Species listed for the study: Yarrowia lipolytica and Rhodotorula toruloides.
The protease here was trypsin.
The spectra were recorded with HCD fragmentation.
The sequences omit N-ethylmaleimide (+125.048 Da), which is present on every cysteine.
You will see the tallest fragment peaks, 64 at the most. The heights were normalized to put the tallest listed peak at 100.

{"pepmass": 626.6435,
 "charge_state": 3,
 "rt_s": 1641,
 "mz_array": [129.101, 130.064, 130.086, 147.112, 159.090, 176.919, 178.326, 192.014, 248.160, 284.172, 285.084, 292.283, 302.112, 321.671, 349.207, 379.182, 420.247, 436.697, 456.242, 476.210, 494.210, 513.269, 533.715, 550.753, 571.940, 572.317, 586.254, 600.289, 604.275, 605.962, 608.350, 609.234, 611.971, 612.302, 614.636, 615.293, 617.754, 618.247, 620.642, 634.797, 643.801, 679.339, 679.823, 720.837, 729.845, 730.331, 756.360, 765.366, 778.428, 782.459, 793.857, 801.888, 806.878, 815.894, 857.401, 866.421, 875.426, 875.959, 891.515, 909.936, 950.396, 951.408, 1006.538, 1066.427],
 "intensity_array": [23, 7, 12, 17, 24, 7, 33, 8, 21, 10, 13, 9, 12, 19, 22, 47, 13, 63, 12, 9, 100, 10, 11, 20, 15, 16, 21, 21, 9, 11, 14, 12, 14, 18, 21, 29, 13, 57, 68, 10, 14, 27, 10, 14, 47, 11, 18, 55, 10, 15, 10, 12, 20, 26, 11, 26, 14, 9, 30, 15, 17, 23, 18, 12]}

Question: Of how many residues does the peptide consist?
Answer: Peptide length = 17 residues.

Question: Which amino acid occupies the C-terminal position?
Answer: K = lysine.

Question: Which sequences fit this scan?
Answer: RAREEDDDLVSATATTK (confidence 99%)

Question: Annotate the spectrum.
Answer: y1-18 129.10; y1-17 130.09; y1 147.11; y2 248.16; b5(2+) 321.67; y3 349.21; b6(2+) 379.18; y4 420.25; b7(2+) 436.70; b8(2+) 494.21; b9(2+) 550.75; b10(2+) 600.29; p-18(3+) 620.64; b11-18(2+) 634.80; b11(2+) 643.80; b13-18(2+) 720.84; b13(2+) 729.85; b14-18(2+) 756.36; b14(2+) 765.37; y8 778.43; b15-18(2+) 806.88; b15(2+) 815.89; b16-18(2+) 857.40; b16(2+) 866.42; y9 891.52; y10 1006.54

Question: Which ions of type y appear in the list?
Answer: y1, y2, y3, y4, y8, y9 and y10.